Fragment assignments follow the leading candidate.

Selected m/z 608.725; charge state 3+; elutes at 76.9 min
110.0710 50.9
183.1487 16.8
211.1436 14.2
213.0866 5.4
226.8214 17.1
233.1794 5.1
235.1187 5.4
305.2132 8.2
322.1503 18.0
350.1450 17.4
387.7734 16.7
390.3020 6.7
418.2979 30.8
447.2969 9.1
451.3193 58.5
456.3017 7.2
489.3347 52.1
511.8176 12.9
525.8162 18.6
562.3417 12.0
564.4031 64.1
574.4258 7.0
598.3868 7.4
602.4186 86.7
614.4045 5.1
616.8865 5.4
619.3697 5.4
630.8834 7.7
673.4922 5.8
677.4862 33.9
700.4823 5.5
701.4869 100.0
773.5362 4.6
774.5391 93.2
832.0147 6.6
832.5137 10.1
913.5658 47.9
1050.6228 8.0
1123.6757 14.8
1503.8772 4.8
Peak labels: 451.3193 y(1) +K[+304.2071] | 564.4031 y(2) +L | 677.4862 y(3) +L | 774.5391 y(4) +P | 387.7734 y(4)^2 | 456.3017 y(5)^2 +H | 1123.6757 y(7) +PD | 562.3417 y(7)^2 | 418.2979 b(1) +[+304.2071]-L | 489.3347 b(2) +A | 602.4186 b(3) +I | 701.4869 b(4) +V | 913.5658 b(6) +PD | 1050.6228 b(7) +H | 525.8162 b(7)^2 | 630.8834 b(9)^2 +PL | 390.3020 a(1) | 574.4258 a(3) | 673.4922 a(4) | 183.1487 internal PL-CO | 211.1436 internal PL | 213.0866 internal PD | 235.1187 internal HP | 350.1450 internal PDH | 110.0710 immonium H | 305.2132 whole tag
Proposed peptide: [+304.2071]-LAIVPDHPLLK[+304.2071] (0.99)
Mods: a TMTpro tag on the N-terminus and a TMTpro tag on K11
Theoretical neutral mass: 1823.1530 Da
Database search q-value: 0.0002
Precursor neutral mass: 1823.153 Da

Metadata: The protein sample was treated with trypsin for digestion. Mass spectrometer used: Orbitrap Fusion Lumos.